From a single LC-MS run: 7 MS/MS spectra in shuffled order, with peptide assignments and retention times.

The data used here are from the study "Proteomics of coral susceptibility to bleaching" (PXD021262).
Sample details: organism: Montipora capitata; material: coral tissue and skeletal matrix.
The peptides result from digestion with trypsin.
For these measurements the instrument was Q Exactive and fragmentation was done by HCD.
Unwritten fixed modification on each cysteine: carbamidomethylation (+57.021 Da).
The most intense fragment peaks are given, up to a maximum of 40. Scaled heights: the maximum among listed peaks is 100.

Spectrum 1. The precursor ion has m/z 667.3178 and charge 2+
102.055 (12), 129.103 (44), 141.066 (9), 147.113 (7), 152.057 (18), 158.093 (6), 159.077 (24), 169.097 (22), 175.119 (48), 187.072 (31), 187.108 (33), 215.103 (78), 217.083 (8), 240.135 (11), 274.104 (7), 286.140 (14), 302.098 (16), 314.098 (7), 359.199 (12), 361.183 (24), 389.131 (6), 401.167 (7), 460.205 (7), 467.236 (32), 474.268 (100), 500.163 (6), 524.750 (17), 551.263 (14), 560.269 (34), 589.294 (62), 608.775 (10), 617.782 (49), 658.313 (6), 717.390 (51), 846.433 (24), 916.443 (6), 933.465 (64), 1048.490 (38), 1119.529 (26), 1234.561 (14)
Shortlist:
- VDADSEKDLGER - confident
Labelled peaks:
175.12 y1+
361.18 y3+
474.27 y4+
589.29 y5+
717.39 y6+
359.20 y6++
846.43 y7+
933.47 y8+
467.24 y8++
1048.49 y9+
524.75 y9++
1119.53 y10+
560.27 y10++
1234.56 y11+
617.78 y11++
215.10 b2+
286.14 b3+
401.17 b4+
158.09 y1-NH3+
916.44 y8-NH3+
551.26 y10-H2O++
608.78 y11-H2O++
187.11 a2+
658.31 p-H2O++
159.08 int(DA-CO)
187.07 int(DA)
217.08 int(SE)
274.10 int(ADS)
302.10 int(DAD)
389.13 int(DADS)
460.21 int(DSEK)
102.06 imm(E)
tR = 37.0 min

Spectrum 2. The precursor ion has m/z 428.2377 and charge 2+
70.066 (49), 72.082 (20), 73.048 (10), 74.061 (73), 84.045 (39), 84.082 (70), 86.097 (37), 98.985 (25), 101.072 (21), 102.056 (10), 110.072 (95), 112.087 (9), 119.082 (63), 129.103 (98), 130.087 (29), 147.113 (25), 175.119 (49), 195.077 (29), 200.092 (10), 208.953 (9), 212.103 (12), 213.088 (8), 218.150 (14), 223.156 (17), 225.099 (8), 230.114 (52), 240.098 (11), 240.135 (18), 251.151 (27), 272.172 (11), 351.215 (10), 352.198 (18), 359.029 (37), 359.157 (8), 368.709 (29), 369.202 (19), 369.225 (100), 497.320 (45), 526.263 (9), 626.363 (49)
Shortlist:
- TQEKPPR - confident
Labelled peaks:
175.12 y1+
272.17 y2+
369.23 y3+
497.32 y4+
626.36 y5+
230.11 b2+
359.16 b3+
351.22 y3-H2O+
352.20 y3-NH3+
368.71 y6-H2O++
369.20 y6-NH3++
212.10 b2-H2O+
213.09 b2-NH3+
74.06 a1+
70.07 imm(P)
84.05 imm(E-H2O)
84.08 imm(K-NH3)
101.07 imm(Q)
102.06 imm(E)
112.09 imm(R-NH3)
tR = 20.4 min

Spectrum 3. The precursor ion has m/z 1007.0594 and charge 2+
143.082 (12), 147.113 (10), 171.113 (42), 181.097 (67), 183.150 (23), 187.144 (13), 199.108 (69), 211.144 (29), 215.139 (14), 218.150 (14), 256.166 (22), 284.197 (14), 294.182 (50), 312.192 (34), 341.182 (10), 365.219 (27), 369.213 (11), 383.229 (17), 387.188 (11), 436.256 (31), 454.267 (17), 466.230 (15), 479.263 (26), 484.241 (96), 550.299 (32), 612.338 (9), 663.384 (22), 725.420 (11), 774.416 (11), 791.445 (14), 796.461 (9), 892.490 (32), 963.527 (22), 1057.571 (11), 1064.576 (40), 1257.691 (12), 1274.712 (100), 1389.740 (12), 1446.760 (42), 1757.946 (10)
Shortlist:
- AALPTIGDPITATQLANFAK - confident
Labelled peaks:
147.11 y1+
218.15 y2+
365.22 y3+
479.26 y4+
550.30 y5+
663.38 y6+
791.45 y7+
892.49 y8+
963.53 y9+
1064.58 y10+
1274.71 y12+
1389.74 y13+
1446.76 y14+
1757.95 y17+
143.08 b2+
256.17 b3+
454.27 b5+
774.42 y7-NH3+
1257.69 y12-NH3+
436.26 b5-H2O+
171.11 int(IG)
181.10 int(PT-H2O)
183.15 int(LP-CO)
187.14 int(TI-CO)
199.11 int(PT)
211.14 int(LP)
215.14 int(TI)
294.18 int(LPT-H2O)
312.19 int(LPT)
369.21 int(PTIG)
383.23 int(ALPT)
387.19 int(TIGD)
484.24 int(PTIGD)
612.34 int(PITATQ)
tR = 97.6 min

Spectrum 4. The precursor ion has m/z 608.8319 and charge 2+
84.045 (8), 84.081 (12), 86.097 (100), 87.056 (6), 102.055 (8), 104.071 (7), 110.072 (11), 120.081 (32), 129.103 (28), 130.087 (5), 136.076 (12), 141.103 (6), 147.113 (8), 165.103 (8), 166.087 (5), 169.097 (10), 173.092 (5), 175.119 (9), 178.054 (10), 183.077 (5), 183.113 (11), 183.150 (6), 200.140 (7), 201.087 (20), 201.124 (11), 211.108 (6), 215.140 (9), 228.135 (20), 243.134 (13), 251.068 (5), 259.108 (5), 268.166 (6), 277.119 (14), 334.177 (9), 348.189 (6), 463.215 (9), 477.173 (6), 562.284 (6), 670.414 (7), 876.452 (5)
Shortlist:
- INLNSLVDSNK - confident
Labelled peaks:
147.11 y1+
348.19 y3+
463.22 y4+
562.28 y5+
876.45 y8+
228.14 b2+
129.10 y1-H2O+
130.09 y1-NH3+
211.11 b2-NH3+
200.14 a2+
84.08 imm(K-NH3)
86.10 imm(L/I)
87.06 imm(N)
tR = 71.8 min

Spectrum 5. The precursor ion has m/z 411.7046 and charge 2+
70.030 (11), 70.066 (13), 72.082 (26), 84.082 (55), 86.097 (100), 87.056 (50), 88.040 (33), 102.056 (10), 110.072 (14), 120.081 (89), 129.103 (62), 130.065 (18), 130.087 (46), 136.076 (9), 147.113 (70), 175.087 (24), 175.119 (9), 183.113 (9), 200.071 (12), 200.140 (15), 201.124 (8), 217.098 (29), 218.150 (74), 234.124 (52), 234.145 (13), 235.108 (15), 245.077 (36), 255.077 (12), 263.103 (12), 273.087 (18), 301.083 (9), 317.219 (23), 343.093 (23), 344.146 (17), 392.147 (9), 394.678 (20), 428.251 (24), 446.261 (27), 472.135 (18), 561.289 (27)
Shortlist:
- NFDEVAK - confident
Labelled peaks:
147.11 y1+
218.15 y2+
317.22 y3+
446.26 y4+
561.29 y5+
129.10 y1-H2O+
130.09 y1-NH3+
200.14 y2-H2O+
201.12 y2-NH3+
428.25 y4-H2O+
87.06 a1+
234.12 a2+
235.11 int(FD-CO)
245.08 int(DE)
263.10 int(FD)
344.15 int(DEV)
392.15 int(FDE)
72.08 imm(V)
84.08 imm(K-NH3)
88.04 imm(D)
102.06 imm(E)
120.08 imm(F)
tR = 40.1 min

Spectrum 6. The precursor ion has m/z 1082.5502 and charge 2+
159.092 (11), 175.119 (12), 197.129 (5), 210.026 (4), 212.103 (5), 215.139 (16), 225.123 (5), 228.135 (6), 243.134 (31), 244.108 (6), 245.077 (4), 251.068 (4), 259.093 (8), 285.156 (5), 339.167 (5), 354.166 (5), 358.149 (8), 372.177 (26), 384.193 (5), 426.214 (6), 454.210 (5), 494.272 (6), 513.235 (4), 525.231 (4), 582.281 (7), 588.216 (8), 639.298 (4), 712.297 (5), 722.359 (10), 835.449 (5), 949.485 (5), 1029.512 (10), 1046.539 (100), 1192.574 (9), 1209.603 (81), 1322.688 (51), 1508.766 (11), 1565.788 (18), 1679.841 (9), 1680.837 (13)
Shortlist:
- IEELNGWIYPNINNGVYR - confident
Labelled peaks:
175.12 y1+
494.27 y4+
722.36 y6+
835.45 y7+
949.49 y8+
1046.54 y9+
1209.60 y10+
1322.69 y11+
1508.77 y12+
1565.79 y13+
1679.84 y14+
243.13 b2+
372.18 b3+
1029.51 y9-NH3+
1192.57 y10-NH3+
225.12 b2-H2O+
354.17 b3-H2O+
582.28 b5-NH3+
639.30 b6-NH3+
215.14 a2+
212.10 int(PN)
228.14 int(LN)
244.11 int(GW)
259.09 int(EE)
285.16 int(LNG)
358.15 int(NGW)
159.09 imm(W)
1680.84 y14+ 13C
tR = 93.1 min

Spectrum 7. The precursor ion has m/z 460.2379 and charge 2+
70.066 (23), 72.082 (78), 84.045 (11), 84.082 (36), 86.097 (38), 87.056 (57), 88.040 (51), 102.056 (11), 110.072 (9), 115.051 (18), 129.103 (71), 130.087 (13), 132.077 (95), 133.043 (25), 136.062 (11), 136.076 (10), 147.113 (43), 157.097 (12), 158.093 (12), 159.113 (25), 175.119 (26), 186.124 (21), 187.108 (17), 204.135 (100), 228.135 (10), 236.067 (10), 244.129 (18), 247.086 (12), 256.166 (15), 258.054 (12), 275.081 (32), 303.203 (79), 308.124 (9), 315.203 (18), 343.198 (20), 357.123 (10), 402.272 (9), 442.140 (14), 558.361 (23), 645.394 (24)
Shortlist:
- NCSVGVVGK - confident
Labelled peaks:
147.11 y1+
204.14 y2+
303.20 y3+
402.27 y4+
558.36 y6+
645.39 y7+
275.08 b2+
129.10 y1-H2O+
130.09 y1-NH3+
186.12 y2-H2O+
187.11 y2-NH3+
258.05 b2-NH3+
87.06 a1+
247.09 a2+
157.10 int(VG)
244.13 int(SVG)
256.17 int(VGV)
343.20 int(SVGV)
72.08 imm(V)
84.08 imm(K-NH3)
133.04 imm(C(cam))
tR = 35.1 min